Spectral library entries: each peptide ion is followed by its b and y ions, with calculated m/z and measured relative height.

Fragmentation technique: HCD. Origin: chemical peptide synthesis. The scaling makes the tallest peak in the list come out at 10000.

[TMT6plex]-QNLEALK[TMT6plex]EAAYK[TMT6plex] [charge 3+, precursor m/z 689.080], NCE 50
> 358.229 | 8599 [b1]
> 376.276 | 4600 [y1]
> 472.272 | 10000 [b2]
> 539.339 | 3301 [y2]
> 584.361 | 600 [y6++]
> 585.356 | 4399 [b3]
> 610.376 | 1899 [y3]
> 628.392 | 500 [b7++]
> 681.413 | 2000 [y4]
> 692.914 | 600 [b8++]
> 714.398 | 9702 [b4]
> 785.435 | 5200 [b5]
> 810.456 | 1500 [y5]
> 854.506 | 200 [y11++]
> 898.520 | 2400 [b6]
> 1167.714 | 200 [y6]

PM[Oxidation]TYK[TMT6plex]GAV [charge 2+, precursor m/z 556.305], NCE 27
> 245.095 | 7598 [b2]
> 346.143 | 1500 [b3]
> 433.736 | 6401 [b5++]
> 462.247 | 1200 [b6++]
> 497.765 | 6699 [b7++]
> 507.778 | 2000 [y7++]
> 509.206 | 700 [b4]
> 603.403 | 2500 [y4]
> 766.466 | 3601 [y5]
> 867.514 | 10000 [y6]
> 1014.549 | 1600 [y7]

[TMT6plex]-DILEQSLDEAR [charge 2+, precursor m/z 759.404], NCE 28
> 175.119 | 3101 [y1]
> 246.156 | 8999 [y2]
> 345.197 | 5000 [b1]
> 375.199 | 10000 [y3]
> 458.281 | 2900 [b2]
> 490.226 | 600 [y4]
> 571.365 | 2800 [b3]
> 603.310 | 400 [y5]
> 690.342 | 1000 [y6]
> 700.408 | 3799 [b4]
> 818.400 | 2300 [y7]
> 828.466 | 1899 [b5]
> 915.498 | 1300 [b6]
> 947.443 | 1600 [y8]
> 1028.583 | 1100 [b7]
> 1060.527 | 2000 [y9]
> 1143.609 | 5400 [b8]
> 1173.611 | 1801 [y10]
> 1272.652 | 3799 [b9]
> 1343.689 | 1100 [b10]

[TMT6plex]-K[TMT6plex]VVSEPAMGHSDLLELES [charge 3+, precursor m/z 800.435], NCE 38
> 294.218 | 667 [b1++]
> 343.752 | 1000 [b2++]
> 393.286 | 1666 [b3++]
> 436.802 | 667 [b4++]
> 501.323 | 4333 [b5++]
> 549.850 | 1666 [b6++]
> 585.368 | 6664 [b7++]
> 587.428 | 667 [b1]
> 650.889 | 3332 [b8++]
> 679.399 | 10000 [b9++]
> 686.497 | 333 [b2]
> 747.929 | 1000 [b10++]
> 785.565 | 333 [b3]
> 791.445 | 333 [b11++]
> 848.958 | 3000 [b12++]
> 905.500 | 667 [b13++]
> 1001.640 | 1333 [b5]
> 1169.729 | 333 [b7]
> 1300.770 | 333 [b8]
> 1357.791 | 667 [b9]

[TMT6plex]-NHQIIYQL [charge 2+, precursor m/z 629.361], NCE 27
> 260.160 | 2100 [y2]
> 344.213 | 200 [b1]
> 361.711 | 8301 [b4++]
> 418.253 | 10000 [b5++]
> 423.224 | 1801 [y3]
> 481.272 | 700 [b2]
> 499.785 | 4099 [b6++]
> 536.308 | 300 [y4]
> 563.814 | 5000 [b7++]
> 609.331 | 1500 [b3]
> 722.415 | 3501 [b4]
> 835.499 | 4900 [b5]
> 998.562 | 2400 [b6]

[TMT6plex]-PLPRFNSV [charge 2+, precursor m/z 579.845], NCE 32
> 118.086 | 900 [y1]
> 205.118 | 3999 [y2]
> 319.161 | 600 [y3]
> 347.234 | 3601 [b4++]
> 420.768 | 1100 [b5++]
> 440.307 | 10000 [b2]
> 477.790 | 3201 [b6++]
> 521.306 | 3999 [b7++]
> 693.461 | 500 [b4]
> 719.383 | 4900 [y6]
> 832.468 | 1100 [y7]

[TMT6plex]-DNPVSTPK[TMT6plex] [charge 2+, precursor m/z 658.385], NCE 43
> 345.197 | 6099 [b1]
> 376.276 | 2100 [y1]
> 459.240 | 5298 [b2]
> 473.328 | 10000 [y2]
> 556.293 | 2500 [b3]
> 574.376 | 1300 [y3]
> 655.361 | 2000 [b4]
> 661.408 | 2200 [y4]
> 742.393 | 1500 [b5]
> 760.477 | 400 [y5]
> 843.441 | 900 [b6]
> 857.529 | 1200 [y6]
> 971.572 | 500 [y7]

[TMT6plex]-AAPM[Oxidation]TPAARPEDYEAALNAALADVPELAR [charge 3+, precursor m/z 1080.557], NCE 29
> 175.119 | 1333 [y1]
> 301.207 | 2666 [b1]
> 359.240 | 667 [y3]
> 372.244 | 4666 [b2]
> 556.808 | 1000 [b9++]
> 585.336 | 1666 [y5]
> 669.856 | 667 [b11++]
> 684.404 | 10000 [y6]
> 717.380 | 667 [b5]
> 727.369 | 4666 [b12++]
> 799.431 | 667 [y7]
> 870.468 | 2000 [y8]
> 873.422 | 667 [b14++]
> 908.940 | 667 [b15++]
> 944.459 | 1333 [b16++]
> 956.507 | 333 [b8]
> 983.552 | 1333 [y9]
> 1001.001 | 1000 [b17++]
> 1054.589 | 2000 [y10]
> 1058.023 | 1000 [b18++]
> 1093.541 | 1333 [b19++]
> 1125.626 | 1000 [y11]
> 1129.060 | 1666 [b20++]
> 1185.602 | 1000 [b21++]
> 1221.120 | 667 [b22++]
> 1239.669 | 1333 [y12]
> 1262.146 | 2000 [y24++]
> 1278.634 | 3667 [b23++]
> 1312.669 | 333 [y25++]
> 1328.168 | 667 [b24++]
> 1352.753 | 667 [y13]
> 1423.790 | 333 [y14]
> 1470.232 | 667 [y28++]
> 1494.828 | 1000 [y15]
> 1786.933 | 2666 [y17]

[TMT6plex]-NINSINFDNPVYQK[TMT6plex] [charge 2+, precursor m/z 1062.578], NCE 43
> 344.213 | 10000 [b1]
> 376.276 | 4500 [y1]
> 457.297 | 2600 [b2]
> 504.334 | 2600 [y2]
> 571.340 | 4099 [b3]
> 658.372 | 4600 [b4]
> 667.398 | 3799 [y3]
> 766.466 | 600 [y4]
> 771.456 | 1500 [b5]
> 863.519 | 2100 [y5]
> 885.499 | 1899 [b6]
> 977.562 | 700 [y6]
> 1032.568 | 500 [b7]
> 1147.594 | 1200 [b8]
> 1261.637 | 900 [b9]

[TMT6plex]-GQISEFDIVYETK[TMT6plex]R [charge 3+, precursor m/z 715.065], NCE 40
> 175.119 | 2800 [y1]
> 266.692 | 300 [y2++]
> 287.192 | 1700 [b1]
> 317.216 | 1200 [y3++]
> 381.737 | 300 [y4++]
> 415.250 | 4700 [b2]
> 463.269 | 700 [y5++]
> 512.803 | 700 [y6++]
> 528.334 | 3201 [b3]
> 532.377 | 300 [y2]
> 569.345 | 3899 [y7++]
> 615.366 | 2200 [b4]
> 626.859 | 300 [y8++]
> 633.424 | 1200 [y3]
> 700.393 | 800 [y9++]
> 744.409 | 4299 [b5]
> 762.467 | 900 [y4]
> 764.914 | 200 [y10++]
> 808.430 | 800 [y11++]
> 864.972 | 300 [y12++]
> 891.477 | 1000 [b6]
> 925.530 | 2800 [y5]
> 929.001 | 200 [y13++]
> 985.038 | 700 [b13++]
> 1006.504 | 10000 [b7]
> 1024.599 | 2000 [y6]
> 1119.588 | 1600 [b8]
> 1137.683 | 1300 [y7]
> 1218.657 | 800 [b9]
> 1252.710 | 1000 [y8]
> 1381.720 | 300 [b10]
> 1399.778 | 600 [y9]
> 1510.763 | 300 [b11]
> 1528.821 | 400 [y10]
> 1615.853 | 900 [y11]
> 1728.937 | 100 [y12]